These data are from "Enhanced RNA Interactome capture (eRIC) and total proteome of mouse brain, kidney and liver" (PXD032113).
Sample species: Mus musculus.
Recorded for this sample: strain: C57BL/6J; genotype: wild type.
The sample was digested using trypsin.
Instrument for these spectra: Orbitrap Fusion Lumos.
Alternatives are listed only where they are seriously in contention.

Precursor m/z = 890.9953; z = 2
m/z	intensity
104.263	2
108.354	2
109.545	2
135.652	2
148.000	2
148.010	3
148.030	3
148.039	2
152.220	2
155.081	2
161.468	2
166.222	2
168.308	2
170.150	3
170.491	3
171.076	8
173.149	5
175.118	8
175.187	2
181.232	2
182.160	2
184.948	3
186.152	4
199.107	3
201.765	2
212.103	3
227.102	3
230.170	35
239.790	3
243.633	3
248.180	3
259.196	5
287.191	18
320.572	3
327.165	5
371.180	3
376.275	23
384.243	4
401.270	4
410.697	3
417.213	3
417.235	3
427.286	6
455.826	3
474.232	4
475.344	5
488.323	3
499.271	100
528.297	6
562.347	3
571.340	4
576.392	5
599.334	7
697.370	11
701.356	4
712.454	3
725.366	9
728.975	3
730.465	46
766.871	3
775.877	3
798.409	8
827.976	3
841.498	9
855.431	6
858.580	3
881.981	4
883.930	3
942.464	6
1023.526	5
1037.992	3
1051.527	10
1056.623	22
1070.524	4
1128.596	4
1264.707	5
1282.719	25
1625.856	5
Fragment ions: internal PG 155.081; internal PT 199.107; internal PE 227.102; tag ion 230.170; a1 259.196; b1 287.191; internal PTQ 327.165; y1 376.275; b2 384.243; y2 475.344; b3 499.271; y3 576.392; a5 697.370; y5-H2O 712.454; b5 725.366; y5 730.465; y6-NH3 841.498; p-H2O++ 881.981; a8 1023.526; b8 1051.527; y8 1056.623; y10-H2O 1264.707; y10 1282.719
Putative peptide: (+229.16)-GPDPEPTQPGTVK(+229.16) (confidence 0.99)
Modified residues: a TMT 6/10/11-plex tag on the N-terminus and a TMT 6/10/11-plex tag on K13; Molecular formula: C73[13C]8H131N17[15N]2O25; Precursor error: -0.7 ppm; Explained intensity: 65%; Backbone bonds with an ion: 8 of 12; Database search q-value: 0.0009; Source protein: Neural cell adhesion molecule 1 (Ncam1, P13595); Position in protein: 982-994; Taxon: Mus musculus